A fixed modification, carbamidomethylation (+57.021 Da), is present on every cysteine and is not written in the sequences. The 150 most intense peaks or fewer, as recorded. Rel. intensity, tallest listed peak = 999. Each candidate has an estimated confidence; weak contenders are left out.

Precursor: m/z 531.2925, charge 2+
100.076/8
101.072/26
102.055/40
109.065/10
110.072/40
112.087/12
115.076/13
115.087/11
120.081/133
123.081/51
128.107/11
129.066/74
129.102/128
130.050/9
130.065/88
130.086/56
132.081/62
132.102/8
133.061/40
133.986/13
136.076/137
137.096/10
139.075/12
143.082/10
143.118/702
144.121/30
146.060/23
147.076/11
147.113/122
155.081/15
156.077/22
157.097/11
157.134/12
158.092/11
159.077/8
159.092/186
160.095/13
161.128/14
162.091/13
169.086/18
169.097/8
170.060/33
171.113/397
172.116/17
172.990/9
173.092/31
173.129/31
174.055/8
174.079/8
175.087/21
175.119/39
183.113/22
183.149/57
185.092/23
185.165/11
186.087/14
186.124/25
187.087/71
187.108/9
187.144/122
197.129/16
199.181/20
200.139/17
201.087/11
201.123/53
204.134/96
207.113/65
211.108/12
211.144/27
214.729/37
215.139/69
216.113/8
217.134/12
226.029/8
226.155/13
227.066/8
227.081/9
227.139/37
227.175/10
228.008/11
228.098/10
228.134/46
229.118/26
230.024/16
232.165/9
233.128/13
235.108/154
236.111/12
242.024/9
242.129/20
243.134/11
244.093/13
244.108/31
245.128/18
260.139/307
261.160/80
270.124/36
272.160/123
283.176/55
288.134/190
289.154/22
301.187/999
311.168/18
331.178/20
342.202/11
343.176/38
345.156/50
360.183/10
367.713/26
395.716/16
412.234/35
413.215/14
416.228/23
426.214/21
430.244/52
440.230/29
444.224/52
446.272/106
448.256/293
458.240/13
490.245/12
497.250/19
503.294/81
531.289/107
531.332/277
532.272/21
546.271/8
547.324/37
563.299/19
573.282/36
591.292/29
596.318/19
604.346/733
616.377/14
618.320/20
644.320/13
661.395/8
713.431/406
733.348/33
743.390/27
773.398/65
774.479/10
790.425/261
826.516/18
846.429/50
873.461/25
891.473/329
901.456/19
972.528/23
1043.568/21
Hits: {"AVTWGVFPGK": "99%"}
Chemical formula: C52H76N12O12
Monoisotopic mass: 1060.5706 Da
Matched intensity: 64%
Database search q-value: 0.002
Peptide ends: one end was not made by the enzyme
What each peak is: 301.19: y3; 604.35: y6; 143.12: a2; 171.11: b2; 891.47: y8; 260.14: int TW-CO; 448.26: y4; 790.43: y7; 288.13: int TW; 159.09: Imm-W; 120.08: Imm-F; 129.10: y1-H2O; 272.16: b3; 147.11: y1; 531.29: parent(2+); 204.13: y2; 773.40: y7-NH3; 130.09: y1-NH3; 283.18: y3-H2O; 201.12: int VT; 430.24: y4-H2O; 444.22: int VTWG; 345.16: int TWG; 343.18: int WGV; 547.32: y5; 270.12: int TW-H2O; 173.13: int VT-CO; 244.11: int WG; 144.12: a2 13C; 440.23: b4-H2O; 743.39: b7-H2O; 186.12: y2-H2O; 873.46: y8-H2O; 972.53: y9-H2O; 183.11: int VT-H2O; 497.25: b5-H2O; 596.32: b6-H2O; 245.13: int FP; 172.12: b2 13C; 395.72: y7(2+); 155.08: int PG; 458.24: b4; 160.10: Imm-W 13C; 217.13: int FP-CO; 490.25: int WGVF; 157.10: int GV; 187.11: y2-NH3; 216.11: int WG-CO

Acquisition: Species sampled: Nicotiana benthamiana. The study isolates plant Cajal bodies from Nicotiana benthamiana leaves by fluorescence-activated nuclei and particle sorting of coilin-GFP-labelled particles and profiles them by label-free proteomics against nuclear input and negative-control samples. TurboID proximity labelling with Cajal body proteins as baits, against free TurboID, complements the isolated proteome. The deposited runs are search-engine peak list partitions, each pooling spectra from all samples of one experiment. Sample conditions: material: leaf; extract: streptavidin-enriched biotinylated proteins; treatment: biotin labelling; method: Q Exactive HF, top7; pooled peak list. Cleavage enzyme: trypsin. These are deconvoluted peaks, so an ion of higher charge, the precursor included, can appear at its 1+ m/z.